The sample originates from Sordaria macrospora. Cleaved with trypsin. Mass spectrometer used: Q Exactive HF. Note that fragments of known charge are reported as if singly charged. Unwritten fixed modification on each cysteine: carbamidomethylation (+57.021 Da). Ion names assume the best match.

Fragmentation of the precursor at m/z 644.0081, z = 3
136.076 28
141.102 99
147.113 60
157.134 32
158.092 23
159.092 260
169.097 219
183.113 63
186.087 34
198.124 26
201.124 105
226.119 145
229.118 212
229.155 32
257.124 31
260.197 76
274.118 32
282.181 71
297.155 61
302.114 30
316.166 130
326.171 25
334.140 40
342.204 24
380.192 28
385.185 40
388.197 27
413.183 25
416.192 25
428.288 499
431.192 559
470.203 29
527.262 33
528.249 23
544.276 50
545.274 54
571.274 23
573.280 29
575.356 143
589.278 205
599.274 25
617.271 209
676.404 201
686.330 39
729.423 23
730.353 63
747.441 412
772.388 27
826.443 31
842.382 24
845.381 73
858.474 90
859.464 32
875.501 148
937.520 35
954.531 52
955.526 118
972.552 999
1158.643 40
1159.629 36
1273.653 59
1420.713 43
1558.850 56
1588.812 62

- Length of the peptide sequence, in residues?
  17 residues in total.

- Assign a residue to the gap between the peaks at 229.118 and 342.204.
  Gap 113.086: leucine or isoleucine (L/I), residue mass 113.084.

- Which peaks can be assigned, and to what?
  - internal PA-CO, 141.102
- y1, 147.113
- immonium W, 159.092
- internal PA, 169.097
- internal PQ-CO, 198.124
- a2, 201.124
- internal PQ, 226.119
- b2, 229.118
- y2, 260.197
- internal DW-CO, 274.118
- internal IPA, 282.181
- internal PQA, 297.155
- internal DW, 302.114
- internal PAF, 316.166
- internal DIP, 326.171
- internal AFD, 334.140
- b3, 342.204
- y4, 428.288
- internal PAFD, 431.192
- internal PQATF, 545.274
- y5, 575.356
- internal PAFDW, 617.271
- y6, 676.404
- y7-H2O, 729.423
- y7, 747.441
- b7, 772.388
- y8-NH3, 858.474
- y8, 875.501
- y9-H2O, 954.531
- y9-NH3, 955.526
- y9, 972.552
- y10, 1158.643
- y11, 1273.653
- y12, 1420.713
- y14, 1588.812

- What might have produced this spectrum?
  LDIPAFDWPQATFPALK (secure)

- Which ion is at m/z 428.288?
  m/z 428.288 is y4: the last 4 residues (PALK), charge 1+.

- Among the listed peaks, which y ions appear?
  y1, y2, y4, y5, y6, y7, y8, y9, y10, y11, y12 and y14.